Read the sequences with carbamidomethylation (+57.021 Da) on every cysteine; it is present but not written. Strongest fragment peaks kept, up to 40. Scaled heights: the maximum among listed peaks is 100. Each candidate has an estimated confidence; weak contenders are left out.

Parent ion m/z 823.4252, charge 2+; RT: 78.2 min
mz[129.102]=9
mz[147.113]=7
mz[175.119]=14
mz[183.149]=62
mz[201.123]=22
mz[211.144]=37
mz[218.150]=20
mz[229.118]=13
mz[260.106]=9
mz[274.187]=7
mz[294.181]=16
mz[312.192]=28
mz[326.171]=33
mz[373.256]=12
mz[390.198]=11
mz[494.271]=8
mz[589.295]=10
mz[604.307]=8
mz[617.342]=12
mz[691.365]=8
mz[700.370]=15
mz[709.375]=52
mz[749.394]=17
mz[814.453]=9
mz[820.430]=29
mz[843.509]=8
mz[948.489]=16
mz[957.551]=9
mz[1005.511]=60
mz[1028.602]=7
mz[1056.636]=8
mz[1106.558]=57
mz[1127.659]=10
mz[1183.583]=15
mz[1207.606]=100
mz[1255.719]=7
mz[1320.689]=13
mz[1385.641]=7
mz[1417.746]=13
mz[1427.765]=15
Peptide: DLPITTGQANFDVVR
Chance of being right: 0.90
Modified residues: none; Formula: C72H116N20O24; Monoisotopic mass: 1644.8471 Da; Precursor mass error: -6.9 ppm; Matched intensity: 78%; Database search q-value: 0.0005; Observed mass: 1644.836 Da
Ions assigned:
* 175.119 = y1+
* 274.187 = y2+
* 373.256 = y3+
* 749.394 = y6+
* 820.430 = y7+
* 948.489 = y8+
* 1005.511 = y9+
* 1106.558 = y10+
* 1207.606 = y11+
* 604.307 = y11++
* 1320.689 = y12+
* 1417.746 = y13+
* 709.375 = y13++
* 229.118 = b2+
* 326.171 = b3+
* 617.342 = y5-H2O+
* 700.370 = y13-H2O++
* 201.123 = a2+
* 183.149 = int LP-CO
* 211.144 = int LP
* 294.181 = int PIT-H2O
* 312.192 = int PIT
Looks chimeric with: RVVFDLINVAQGDAK, 2+, precursor 822.96. Ions: y1+ 147.113, y2+ 218.150, y4+ 390.198, y6+ 589.295, b7+ 843.509, b8+ 957.551, b10+ 1127.659, b11+ 1255.719, b13+ 1427.765

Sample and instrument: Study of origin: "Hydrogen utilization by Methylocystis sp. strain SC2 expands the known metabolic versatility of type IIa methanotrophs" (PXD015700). The analysed material came from Methylocystis hydrogenophila. Sample conditions: strain: SC2; material: cells. Digest: trypsin. MS used: Q Exactive.